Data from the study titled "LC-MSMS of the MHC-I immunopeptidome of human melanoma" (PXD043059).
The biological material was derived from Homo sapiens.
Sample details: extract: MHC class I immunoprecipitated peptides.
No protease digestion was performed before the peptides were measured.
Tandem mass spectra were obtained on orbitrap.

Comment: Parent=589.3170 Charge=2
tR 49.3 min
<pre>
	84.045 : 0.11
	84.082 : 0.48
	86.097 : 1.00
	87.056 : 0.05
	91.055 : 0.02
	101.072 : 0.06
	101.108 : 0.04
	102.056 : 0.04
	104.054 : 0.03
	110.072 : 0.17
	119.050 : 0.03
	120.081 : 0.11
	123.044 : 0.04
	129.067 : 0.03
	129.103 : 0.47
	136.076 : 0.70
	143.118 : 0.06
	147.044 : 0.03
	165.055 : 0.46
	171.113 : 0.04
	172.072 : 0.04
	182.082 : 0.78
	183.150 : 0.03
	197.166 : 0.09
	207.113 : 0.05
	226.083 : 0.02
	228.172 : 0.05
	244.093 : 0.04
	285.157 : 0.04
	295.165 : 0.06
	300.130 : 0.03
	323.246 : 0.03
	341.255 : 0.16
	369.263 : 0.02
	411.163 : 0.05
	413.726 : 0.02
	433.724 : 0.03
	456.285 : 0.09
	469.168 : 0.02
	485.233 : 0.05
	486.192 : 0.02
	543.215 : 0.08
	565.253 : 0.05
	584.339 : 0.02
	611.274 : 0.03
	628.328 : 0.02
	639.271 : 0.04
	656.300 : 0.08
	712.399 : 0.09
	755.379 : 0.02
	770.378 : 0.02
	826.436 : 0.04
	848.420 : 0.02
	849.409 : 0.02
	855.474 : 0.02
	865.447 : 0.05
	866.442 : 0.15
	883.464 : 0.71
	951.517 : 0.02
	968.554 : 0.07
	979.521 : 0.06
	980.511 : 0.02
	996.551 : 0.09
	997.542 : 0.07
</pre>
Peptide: KVIDQQNGLY
Assignment confidence: 99%
Modified residues: none
Error: +4.7 ppm
Explained intensity: 71%
Bonds covered: 8 of 9
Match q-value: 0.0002
Precursor neutral mass: 1176.619 Da
Assignments:
* 84.05 = immonium Q-NH3
* 84.08 = immonium K-NH3
* 86.10 = immonium L/I
* 87.06 = immonium N
* 101.07 = immonium Q
* 101.11 = a1
* 136.08 = immonium Y
* 143.12 = internal-GL-CO
* 171.11 = internal-GL
* 172.07 = internal-NG
* 182.08 = y1
* 228.17 = b2
* 244.09 = internal-DQ
* 285.16 = internal-NGL
* 295.17 = y2
* 300.13 = internal-QNG
* 323.25 = b3-H2O
* 341.26 = b3
* 413.73 = b7(2+)
* 433.72 = b8-NH3(2+)
* 456.29 = b4
* 485.23 = internal-IDQQ
* 486.19 = internal-DQQN
* 584.34 = b5
* 712.40 = b6
* 826.44 = b7
* 855.47 = a8
* 865.45 = b8-H2O
* 866.44 = b8-NH3
* 883.46 = b8
* 968.55 = a9
* 979.52 = b9-NH3
* 996.55 = b9